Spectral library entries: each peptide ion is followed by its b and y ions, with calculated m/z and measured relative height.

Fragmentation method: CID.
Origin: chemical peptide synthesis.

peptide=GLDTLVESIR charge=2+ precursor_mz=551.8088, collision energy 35
932.505:167 y8;
928.499:54 b9;
817.478:106 y7;
815.415:75 b8;
728.383:149 b7;
716.430:136 y6;
603.346:999 y5;
599.340:261 b6;
523.298:7 y9++;
504.278:390 y4;
500.271:544 b5;
466.756:43 y8++;
409.243:3 y7++;
387.187:101 b4;
375.235:210 y3;
358.719:2 y6++;
302.177:1 y5++;
288.203:86 y2;
286.140:47 b3;
175.119:27 y1;
171.113:18 b2

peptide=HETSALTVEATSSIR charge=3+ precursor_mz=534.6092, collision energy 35
1076.595:2 y10;
1039.505:1 b10;
968.468:63 b9;
963.511:24 y9;
862.463:39 y8;
839.426:93 b8;
763.394:294 y7;
740.357:150 b7;
714.354:204 b14++;
668.359:92 y13++;
639.310:135 b6;
634.352:378 y6;
614.296:167 b12++;
574.320:19 y11++;
570.780:568 b11++;
563.315:393 y5;
526.226:999 b5;
520.256:867 b10++;
484.738:445 b9++;
482.259:133 y9++;
462.267:364 y4;
455.188:61 b4;
431.735:95 y8++;
420.217:295 b8++;
382.201:33 y7++;
375.235:299 y3;
370.682:136 b7++;
368.156:45 b3;
320.158:19 b6++;
288.203:117 y2;
282.161:29 y5++;
267.109:29 b2;
228.098:18 b4++;
188.121:2 y3++;
175.119:82 y1

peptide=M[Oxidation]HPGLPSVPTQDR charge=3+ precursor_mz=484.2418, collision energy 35
1033.514:1 b10;
932.466:1 b9;
835.413:411 b8;
802.405:5 y7;
736.345:43 b7;
715.373:5 y6;
652.341:5 y12++;
649.313:4 b6;
638.803:15 b12++;
616.305:652 y5;
581.290:30 b11++;
552.260:59 b5;
535.285:12 y10++;
519.252:43 y4;
517.260:13 b10++;
506.775:6 y9++;
466.737:87 b9++;
450.233:60 y8++;
439.176:17 b4;
418.210:617 b8++;
418.204:617 y3;
368.676:28 b7++;
358.190:34 y6++;
325.160:12 b6++;
308.656:999 y5++;
290.146:10 y2;
285.102:11 b2;
260.130:2 y4++;
220.092:1 b4++;
175.119:10 y1;
145.577:1 y2++;
143.054:1 b2++

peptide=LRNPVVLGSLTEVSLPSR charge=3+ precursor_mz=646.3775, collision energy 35
1378.805:1 b13;
1279.737:2 b12;
1258.700:1 y12;
1150.694:3 b11;
1145.616:7 y11;
1088.595:5 y10;
1049.647:31 b10;
1001.563:5 y9;
936.562:17 b9;
912.521:8 y17++;
888.479:133 y8;
849.531:21 b8;
838.491:65 b16++;
834.470:3 y16++;
792.509:46 b7;
787.431:106 y7;
777.448:7 y15++;
733.422:999 b14++;
689.906:466 b13++;
679.425:54 b6;
679.388:54 y13++;
658.388:238 y6;
640.372:172 b12++;
629.854:57 y12++;
580.357:50 b5;
575.851:159 b11++;
573.312:12 y11++;
559.320:328 y5;
544.801:9 y10++;
525.327:66 b10++;
501.285:10 y9++;
481.288:3 b4;
472.288:531 y4;
468.785:20 b9++;
444.743:28 y8++;
425.269:18 b8++;
396.758:20 b7++;
394.219:4 y7++;
384.235:5 b3;
359.204:657 y3;
340.216:11 b6++;
329.698:6 y6++;
280.164:2 y5++;
270.192:13 b2;
262.151:13 y2

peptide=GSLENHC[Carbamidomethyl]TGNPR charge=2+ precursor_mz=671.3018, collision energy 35
1197.543:7 y10;
1167.485:8 b11;
1084.459:121 y9;
1070.432:416 b10;
956.389:229 b9;
955.416:435 y8;
899.368:110 b8;
841.373:698 y7;
798.320:216 b7;
704.314:999 y6;
642.791:136 y11++;
638.289:443 b6;
599.275:456 y10++;
544.284:464 y5;
542.733:175 y9++;
501.230:27 b5;
478.698:322 b9++;
478.212:322 y8++;
443.236:292 y4;
421.190:150 y7++;
387.187:55 b4;
386.215:91 y3;
319.648:2 b6++;
272.172:303 y2;
258.145:22 b3

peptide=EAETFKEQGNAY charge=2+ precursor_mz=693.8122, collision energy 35
1257.575:1 y11;
1205.543:41 b11;
1186.537:46 y10;
1134.506:120 b10;
1057.495:212 y9;
1020.463:42 b9;
963.442:227 b8;
956.447:238 y8;
835.383:91 b7;
809.379:480 y7;
706.341:23 b6;
681.284:63 y6;
629.291:54 y11++;
603.275:999 b11++;
578.246:158 b5;
567.757:106 b10++;
552.241:99 y5;
529.251:69 y9++;
510.735:7 b9++;
482.225:31 b8++;
478.727:3 y8++;
431.177:65 b4;
424.183:97 y4;
418.195:1 b7++;
405.193:3 y7++;
367.161:33 y3;
330.130:54 b3;
253.118:118 y2;
201.087:9 b2

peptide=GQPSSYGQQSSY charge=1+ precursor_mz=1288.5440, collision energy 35
1231.523:2 y11;
1107.470:88 b11;
1103.464:999 y10;
1020.438:64 b10;
1006.411:4 y9;
933.406:93 b9;
919.379:51 y8;
832.347:51 y7;
805.348:40 b8;
677.289:4 b7;
669.284:33 y6;
620.267:44 b6;
612.262:9 y5;
484.204:6 y4;
457.204:1 b5;
370.172:1 b4

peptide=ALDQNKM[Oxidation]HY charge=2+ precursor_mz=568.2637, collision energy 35
954.446:61 b8;
951.399:274 y7;
836.372:76 y6;
817.387:189 b7;
708.313:175 y5;
670.352:76 b6;
594.270:91 y4;
542.257:67 b5;
532.745:178 y8++;
477.727:999 b8++;
476.203:855 y7++;
466.175:152 y3;
428.214:55 b4;
418.690:192 y6++;
354.660:11 y5++;
335.680:5 b6++;
319.140:230 y2;
300.155:87 b3;
297.639:3 y4++;
185.128:80 b2;
182.081:33 y1

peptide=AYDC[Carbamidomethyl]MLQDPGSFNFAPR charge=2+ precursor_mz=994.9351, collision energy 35
1814.751:16 b16;
1717.698:317 b15;
1646.661:202 b14;
1639.736:4 y14;
1499.593:62 b13;
1479.705:40 y13;
1385.550:211 b12;
1348.664:256 y12;
1238.482:141 b11;
1235.580:441 y11;
1151.450:75 b10;
1107.522:999 y10;
1094.428:15 b9;
997.375:13 b8;
992.495:13 y9;
959.417:61 y16++;
895.442:70 y8;
882.348:488 b7;
877.885:90 y15++;
838.421:119 y7;
820.371:134 y14++;
754.290:394 b6;
751.389:180 y6;
740.356:12 y13++;
674.836:13 y12++;
641.206:117 b5;
618.294:11 y11++;
604.320:321 y5;
554.265:7 y10++;
510.165:29 b4;
496.751:3 y9++;
490.277:104 y4;
350.135:8 b3;
343.209:123 y3

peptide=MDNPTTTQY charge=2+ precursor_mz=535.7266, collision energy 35
939.405:8 y8;
889.372:403 b8;
824.378:8 y7;
761.313:246 b7;
710.336:182 y6;
660.266:627 b6;
613.283:70 y5;
559.218:338 b5;
512.235:580 y4;
458.170:64 b4;
411.187:999 y3;
361.118:219 b3;
310.140:707 y2;
247.075:118 b2;
182.081:767 y1

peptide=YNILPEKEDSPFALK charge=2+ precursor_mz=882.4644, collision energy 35
1617.816:29 b14;
1600.858:3 y14;
1504.732:35 b13;
1486.815:16 y13;
1433.695:12 b12;
1373.731:82 y12;
1286.626:2 b11;
1260.647:999 y11;
1189.573:31 b10;
1163.594:30 y10;
1102.542:177 b9;
1034.552:75 y9;
987.515:18 b8;
906.457:76 y8;
858.472:5 b7;
809.412:15 b14++;
800.933:26 y14++;
777.414:51 y7;
752.870:30 b13++;
743.911:46 y13++;
730.377:13 b6;
687.369:158 y12++;
662.387:211 y6;
643.817:4 b11++;
630.827:155 y11++;
601.334:4 b5;
595.290:2 b10++;
582.301:6 y10++;
575.355:41 y5;
551.774:1 b9++;
517.779:13 y9++;
504.282:46 b4;
494.261:1 b8++;
478.302:8 y4;
391.198:199 b3;
389.211:1 y7++;
331.234:13 y3;
278.114:163 b2;
260.197:8 y2